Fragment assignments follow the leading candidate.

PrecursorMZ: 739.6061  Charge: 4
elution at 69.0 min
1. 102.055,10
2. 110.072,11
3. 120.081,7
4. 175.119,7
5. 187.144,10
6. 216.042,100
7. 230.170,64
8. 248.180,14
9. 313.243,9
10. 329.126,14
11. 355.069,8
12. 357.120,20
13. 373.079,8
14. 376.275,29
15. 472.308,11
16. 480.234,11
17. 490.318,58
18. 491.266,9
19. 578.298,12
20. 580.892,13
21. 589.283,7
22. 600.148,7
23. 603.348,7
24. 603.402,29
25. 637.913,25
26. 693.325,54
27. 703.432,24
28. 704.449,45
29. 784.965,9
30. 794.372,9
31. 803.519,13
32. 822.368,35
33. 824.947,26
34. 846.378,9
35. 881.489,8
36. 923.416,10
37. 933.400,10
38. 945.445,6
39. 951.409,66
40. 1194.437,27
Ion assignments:
376.275 → y1+ +K(+229.16)
490.318 → y2+ +N
603.402 → y3+ +I
704.449 → y4+ +T
803.519 → y5+ +V
580.892 → y6++ +K(+229.16)
637.913 → y7++ +N
703.432 → y8++ +M
824.947 → y9++ +Y(+79.97)
881.489 → y10++ +I
491.266 → b3+ +(+229.16)-SSS
578.298 → b4+ +S
693.325 → b5+ +D
822.368 → b6+ +E
951.409 → b7+ +E
1194.437 → b8+ +Y(+79.97)
472.308 → y2-H2O+
933.400 → b7-H2O+
794.372 → a6+
923.416 → a7+
329.126 → int(Y(+79.97)I-CO)
355.069 → int(EY(+79.97)-H2O)
357.120 → int(Y(+79.97)I)
373.079 → int(EY(+79.97))
600.148 → int(Y(+79.97)IY(+79.97))
603.348 → int(MNK(+229.16))
846.378 → int(Y(+79.97)MNK(+229.16))
102.055 → imm(E)
216.042 → imm(Y(ph))
230.170 → intact tag
Proposed peptides:
#1 (+229.16)-SSSSDEEY(+79.97)IY(+79.97)MNK(+229.16)VTINK(+229.16)	confident, 99%
Mods: a TMT 6/10/11-plex tag on the N-terminus, phosphorylation on Y8, phosphorylation on Y10, a TMT 6/10/11-plex tag on K13 and a TMT 6/10/11-plex tag on K18; Error: -1.4 ppm; Intensity explained: 89%; Cleavages seen: 15 of 17; Protein match: Actin filament-associated protein 1-like 2 (AFAP1L2, Q8N4X5)

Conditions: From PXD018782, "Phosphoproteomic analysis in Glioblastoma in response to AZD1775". The sample was obtained from Homo sapiens. Digestion protease: trypsin. Fragmentation type: HCD.